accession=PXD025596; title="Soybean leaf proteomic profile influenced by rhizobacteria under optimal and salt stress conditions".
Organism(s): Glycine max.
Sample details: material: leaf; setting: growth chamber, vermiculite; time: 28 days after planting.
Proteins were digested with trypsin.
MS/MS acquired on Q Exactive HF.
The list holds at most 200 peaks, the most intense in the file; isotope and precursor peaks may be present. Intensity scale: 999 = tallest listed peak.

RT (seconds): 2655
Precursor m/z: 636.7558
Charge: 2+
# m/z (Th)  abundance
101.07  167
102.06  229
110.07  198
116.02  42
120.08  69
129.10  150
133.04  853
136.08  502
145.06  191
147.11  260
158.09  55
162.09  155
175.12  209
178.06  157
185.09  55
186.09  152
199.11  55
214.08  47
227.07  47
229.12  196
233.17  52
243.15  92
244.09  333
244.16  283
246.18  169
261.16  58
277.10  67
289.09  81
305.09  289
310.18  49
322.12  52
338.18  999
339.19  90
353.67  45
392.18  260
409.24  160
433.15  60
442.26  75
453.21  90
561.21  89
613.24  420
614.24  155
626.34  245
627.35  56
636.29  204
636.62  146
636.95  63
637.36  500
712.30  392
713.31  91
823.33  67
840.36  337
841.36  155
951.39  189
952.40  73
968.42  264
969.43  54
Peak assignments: immonium Q (101.07), immonium C(cam) (133.04), immonium Y (136.08), b2 (145.06), y1-NH3 (158.09), y1 (175.12), a3 (277.10), int(C[Carbamidomethyl]Q) (289.09), b3 (305.09), y2 (338.18), y2 isotope (339.19), b4 (433.15), y3 (453.21), b5 (561.21), y4 (613.24), y4 isotope (614.24), y5 (712.30), y5 isotope (713.31), y6-NH3 (823.33), y6 (840.36), y6 isotope (841.36), y7-NH3 (951.39), y7-NH3 isotope (952.40), y7 (968.42), y7 isotope (969.43)
Possible peptides:
1. SGC[Carbamidomethyl]QQVC[Carbamidomethyl]DYR (0.99)
Formula: C49H77N17O19S2
Theoretical neutral mass: 1271.5023 Da
Precursor error: -4.1 ppm
Bond coverage: 8 of 9
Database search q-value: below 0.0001
Residues whose order the peaks leave open: S1-G2